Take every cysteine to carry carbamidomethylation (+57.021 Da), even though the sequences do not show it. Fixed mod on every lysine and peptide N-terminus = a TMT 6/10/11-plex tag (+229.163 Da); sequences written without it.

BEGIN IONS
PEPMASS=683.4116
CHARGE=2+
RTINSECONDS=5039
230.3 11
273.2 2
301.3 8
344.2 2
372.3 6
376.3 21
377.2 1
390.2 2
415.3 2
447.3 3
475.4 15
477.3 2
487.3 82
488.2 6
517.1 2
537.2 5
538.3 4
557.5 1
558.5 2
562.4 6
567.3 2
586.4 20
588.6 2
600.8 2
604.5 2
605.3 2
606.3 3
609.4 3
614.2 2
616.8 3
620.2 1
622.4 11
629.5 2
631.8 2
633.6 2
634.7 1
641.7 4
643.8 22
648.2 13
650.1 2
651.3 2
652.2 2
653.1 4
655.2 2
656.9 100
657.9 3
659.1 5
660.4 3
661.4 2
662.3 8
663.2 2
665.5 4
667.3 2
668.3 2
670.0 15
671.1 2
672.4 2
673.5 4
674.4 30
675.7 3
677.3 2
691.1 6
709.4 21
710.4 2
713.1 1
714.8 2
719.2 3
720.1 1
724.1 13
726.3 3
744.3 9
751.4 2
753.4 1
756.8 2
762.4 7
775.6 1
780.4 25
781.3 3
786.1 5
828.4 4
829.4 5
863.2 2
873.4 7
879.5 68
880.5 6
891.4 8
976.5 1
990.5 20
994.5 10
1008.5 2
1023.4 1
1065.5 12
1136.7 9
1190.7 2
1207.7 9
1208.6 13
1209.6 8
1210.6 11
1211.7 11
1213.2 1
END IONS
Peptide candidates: {"AADVASFVK": "high"}
Chemical formula: C57[13C]8H106N12[15N]2O17
Monoisotopic mass: 1364.8069 Da
Share of listed intensity explained: 50%
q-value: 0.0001
Source protein: Dual specificity mitogen-activated protein kinase kinase 6 (Map2k6, P70236)
Taxon: Mus musculus
Fragment ions:
b1 301.3
a2 344.2
b2 372.3
y1 376.3
y1 M+1 377.2
y2 475.4
b3 487.3
b3 M+1 488.2
b4 586.4
y3 622.4
precursor-H2O^2 674.4
y4 709.4
y4 M+1 710.4
b6-H2O 726.3
b6 744.3
y5-H2O 762.4
y5 780.4
y5 M+1 781.3
b7-H2O 873.4
y6 879.5
y6 M+1 880.5
b7 891.4
b8 990.5
y7 994.5
y8 1065.5

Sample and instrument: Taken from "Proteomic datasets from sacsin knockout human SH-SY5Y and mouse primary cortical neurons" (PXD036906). Species sampled: Mus musculus. Protein cleavage by trypsin. Which fragmentation method? CID. Fragments were measured at unit resolution, so match them within 0.5 m/z.